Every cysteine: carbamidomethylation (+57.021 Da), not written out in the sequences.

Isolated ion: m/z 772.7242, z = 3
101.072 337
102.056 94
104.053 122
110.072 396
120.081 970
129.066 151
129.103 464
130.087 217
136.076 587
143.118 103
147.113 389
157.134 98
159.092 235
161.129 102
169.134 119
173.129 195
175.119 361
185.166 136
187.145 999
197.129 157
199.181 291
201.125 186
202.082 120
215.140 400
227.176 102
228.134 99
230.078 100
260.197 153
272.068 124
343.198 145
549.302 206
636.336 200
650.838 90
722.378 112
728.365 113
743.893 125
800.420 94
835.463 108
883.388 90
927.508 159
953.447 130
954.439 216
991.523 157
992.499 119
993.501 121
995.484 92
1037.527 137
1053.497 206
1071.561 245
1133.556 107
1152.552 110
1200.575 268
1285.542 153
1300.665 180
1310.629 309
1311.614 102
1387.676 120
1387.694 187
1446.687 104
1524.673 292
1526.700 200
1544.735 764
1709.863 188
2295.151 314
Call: TLNSDEAVVSGAALM(+15.99)IHDTLSR
Confidence in the match: 90%
Mods: oxidation on M15 | Calculated mass: 2315.1427 Da | Intensity explained: 24% | Protein match: Heat shock protein, putative (Tb09.160.3090, Q38F93) | Protein positions: 462-483 | Organism: Trypanosoma brucei
Explained peaks:
imm E 102.056
imm M 104.053
imm H 110.072
y1 175.119
a2 187.145
b2-H2O 197.129
b2 215.140
int. VVSG 343.198
y12^2 650.838
y6 728.365
y14^2 743.893
y12 1300.665
y13 1387.694

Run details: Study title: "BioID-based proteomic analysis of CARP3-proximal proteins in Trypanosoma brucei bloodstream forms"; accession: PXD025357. The sample derives from Trypanosoma brucei. Sample conditions: material: cells; time: bloodstream form. Digestion enzyme: trypsin. The experiment used Q Exactive as its mass spectrometer. Where isotope peaks gave a fragment's charge, it was converted to its singly charged m/z.